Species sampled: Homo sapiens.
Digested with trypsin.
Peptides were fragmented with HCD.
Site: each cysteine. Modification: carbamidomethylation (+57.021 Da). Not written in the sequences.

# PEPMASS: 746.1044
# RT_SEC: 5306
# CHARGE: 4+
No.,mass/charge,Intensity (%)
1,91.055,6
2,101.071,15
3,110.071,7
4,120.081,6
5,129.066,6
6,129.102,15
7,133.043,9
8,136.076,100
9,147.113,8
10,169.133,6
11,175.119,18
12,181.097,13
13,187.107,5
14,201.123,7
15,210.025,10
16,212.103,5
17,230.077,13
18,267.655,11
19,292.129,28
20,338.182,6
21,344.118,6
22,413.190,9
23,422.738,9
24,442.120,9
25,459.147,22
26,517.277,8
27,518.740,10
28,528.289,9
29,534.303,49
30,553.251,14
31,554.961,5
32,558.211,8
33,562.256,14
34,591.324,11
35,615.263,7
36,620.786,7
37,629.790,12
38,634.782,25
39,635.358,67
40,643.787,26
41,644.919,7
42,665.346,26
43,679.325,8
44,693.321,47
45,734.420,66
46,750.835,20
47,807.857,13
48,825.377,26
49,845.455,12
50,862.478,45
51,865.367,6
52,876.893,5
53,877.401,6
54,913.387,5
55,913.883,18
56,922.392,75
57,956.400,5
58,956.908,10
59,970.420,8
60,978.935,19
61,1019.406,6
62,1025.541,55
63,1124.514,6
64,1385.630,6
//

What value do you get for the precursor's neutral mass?
2980.388 Da, calculated as (m/z − 1.00728) × 4.

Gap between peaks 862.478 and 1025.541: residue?
The residue matching the gap of 163.063 is tyrosine (Y), residue mass 163.063.

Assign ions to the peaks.
101.071 [imm Q], 110.071 [imm H], 133.043 [imm C(cam)], 136.076 [imm Y], 175.119 [y1], 201.123 [internal VT], 212.103 [internal PN], 230.077 [internal N(+0.98)N], 267.655 [y4(2+)], 292.129 [internal YQ], 338.182 [y2], 344.118 [internal N(+0.98)NN], 413.190 [b7(2+)], 422.738 [y7-H2O(2+)], 459.147 [internal N(+0.98)NND], 517.277 [y4-NH3], 518.740 [b9(2+)], 528.289 [b5], 534.303 [y4], 553.251 [b10-H2O(2+)], 562.256 [b10(2+)], 615.263 [b16(3+)], 634.782 [b11-H2O(2+)], 643.787 [b11(2+)], 665.346 [b6], 693.321 [b12(2+)], 734.420 [y6], 750.835 [b13(2+)], 807.857 [b14(2+)], 825.377 [b7], 845.455 [y7-NH3], 862.478 [y7], 913.387 [b16-H2O(2+)], 913.883 [b16-NH3(2+)], 922.392 [b16(2+)], 970.420 [b17-NH3(2+)], 978.935 [b17(2+)], 1025.541 [y8], 1385.630 [b12]

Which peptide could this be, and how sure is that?
RQATAHCPNSYVN(+0.98)NNDIYQVTPVYR
Conf.: 0.90
Other candidates: RQATAHCPNSYVNN(+0.98)NDIYQVTPVYR 0.10
The peaks do not settle the modification site.

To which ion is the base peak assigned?
That's imm Y at m/z 136.076, in other words the immonium ion of tyrosine.